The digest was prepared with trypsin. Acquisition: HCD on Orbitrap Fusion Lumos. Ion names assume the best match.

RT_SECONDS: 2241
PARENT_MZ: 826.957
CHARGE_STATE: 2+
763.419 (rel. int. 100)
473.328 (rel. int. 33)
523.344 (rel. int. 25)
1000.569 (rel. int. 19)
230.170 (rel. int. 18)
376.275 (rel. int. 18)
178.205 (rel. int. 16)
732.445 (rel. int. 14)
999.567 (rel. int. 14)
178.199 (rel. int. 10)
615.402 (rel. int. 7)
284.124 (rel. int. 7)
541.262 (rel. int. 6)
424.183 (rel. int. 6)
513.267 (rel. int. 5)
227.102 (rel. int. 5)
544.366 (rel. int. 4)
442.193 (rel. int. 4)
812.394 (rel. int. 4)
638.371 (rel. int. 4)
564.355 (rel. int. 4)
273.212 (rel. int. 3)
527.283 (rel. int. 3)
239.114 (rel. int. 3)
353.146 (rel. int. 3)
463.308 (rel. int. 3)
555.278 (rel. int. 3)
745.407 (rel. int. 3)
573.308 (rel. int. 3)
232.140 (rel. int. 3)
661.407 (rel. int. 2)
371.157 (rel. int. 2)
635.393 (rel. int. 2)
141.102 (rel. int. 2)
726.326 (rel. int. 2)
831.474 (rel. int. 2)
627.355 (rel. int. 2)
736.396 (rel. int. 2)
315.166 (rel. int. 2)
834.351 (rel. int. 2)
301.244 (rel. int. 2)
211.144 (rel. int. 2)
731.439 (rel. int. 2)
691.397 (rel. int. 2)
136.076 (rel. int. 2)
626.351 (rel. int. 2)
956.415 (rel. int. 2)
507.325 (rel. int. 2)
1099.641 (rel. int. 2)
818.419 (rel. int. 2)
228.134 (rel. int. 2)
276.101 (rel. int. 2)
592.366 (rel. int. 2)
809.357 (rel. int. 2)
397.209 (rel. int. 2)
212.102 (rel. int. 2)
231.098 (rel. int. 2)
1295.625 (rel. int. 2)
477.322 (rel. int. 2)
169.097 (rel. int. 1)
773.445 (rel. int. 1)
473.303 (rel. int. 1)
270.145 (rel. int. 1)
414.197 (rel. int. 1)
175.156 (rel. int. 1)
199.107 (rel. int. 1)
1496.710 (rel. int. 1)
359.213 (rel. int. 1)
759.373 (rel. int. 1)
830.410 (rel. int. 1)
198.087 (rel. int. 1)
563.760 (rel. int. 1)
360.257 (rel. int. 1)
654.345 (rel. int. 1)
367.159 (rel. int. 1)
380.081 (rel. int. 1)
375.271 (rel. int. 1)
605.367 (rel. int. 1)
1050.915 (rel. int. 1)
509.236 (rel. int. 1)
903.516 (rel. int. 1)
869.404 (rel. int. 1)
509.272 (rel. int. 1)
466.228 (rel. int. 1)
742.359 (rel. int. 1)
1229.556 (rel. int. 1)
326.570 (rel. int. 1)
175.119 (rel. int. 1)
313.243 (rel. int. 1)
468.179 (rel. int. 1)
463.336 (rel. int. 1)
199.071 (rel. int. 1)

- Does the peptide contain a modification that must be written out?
  Yes. Modification entry: a TMT 6/10/11-plex tag on K15.

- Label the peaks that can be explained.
  376.275 = y1 +K[TMT6plex]; 473.328 = y2 +P; 544.366 = y3 +A; 615.402 = y4 +A; 831.474 = y6 +TD; 999.567 = y8 +PA; 211.144 = b2 +IP; 397.209 = b4 +EG; 555.278 = b6 +SA; 654.345 = b7 +V; 466.228 = b5-H2O; 527.283 = a6; 626.351 = a7; 230.170 = tag ion

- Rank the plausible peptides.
  IPEGSAVPATDAAPK[TMT6plex] 0.99